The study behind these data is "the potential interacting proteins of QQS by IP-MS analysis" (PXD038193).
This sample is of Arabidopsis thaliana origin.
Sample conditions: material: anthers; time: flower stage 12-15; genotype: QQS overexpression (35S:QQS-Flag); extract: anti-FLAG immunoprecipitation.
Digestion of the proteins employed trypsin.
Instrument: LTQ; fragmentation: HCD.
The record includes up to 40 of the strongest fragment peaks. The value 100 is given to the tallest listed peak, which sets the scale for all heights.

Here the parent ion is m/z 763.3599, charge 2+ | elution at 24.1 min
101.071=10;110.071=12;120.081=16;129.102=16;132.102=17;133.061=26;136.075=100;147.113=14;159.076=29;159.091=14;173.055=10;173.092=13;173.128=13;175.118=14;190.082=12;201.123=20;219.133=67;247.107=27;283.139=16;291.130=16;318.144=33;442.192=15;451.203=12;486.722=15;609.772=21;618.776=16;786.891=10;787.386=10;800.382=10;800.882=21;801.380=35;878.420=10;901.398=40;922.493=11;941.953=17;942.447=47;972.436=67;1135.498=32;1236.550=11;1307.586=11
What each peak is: 132.10 y1 +L; 219.13 y2 +S; 901.40 b8; 451.20 b8++; 972.44 b9 +A; 486.72 b9++; 1135.50 b10 +Y; 1236.55 b11 +T; 618.78 b11++; 1307.59 b12 +A; 201.12 y2-H2O; 609.77 b11-H2O++; 159.08 AS internal; 173.09 TA internal; 136.08 Y immonium
Rank 1: RGEVENSEAYTASL
Certainty: very likely, 90%
Modified residues: none; Formula: C63H100N18O26; Precursor error: -0.2 ppm; Intensity explained: 52%; Precursor neutral mass: 1524.705 Da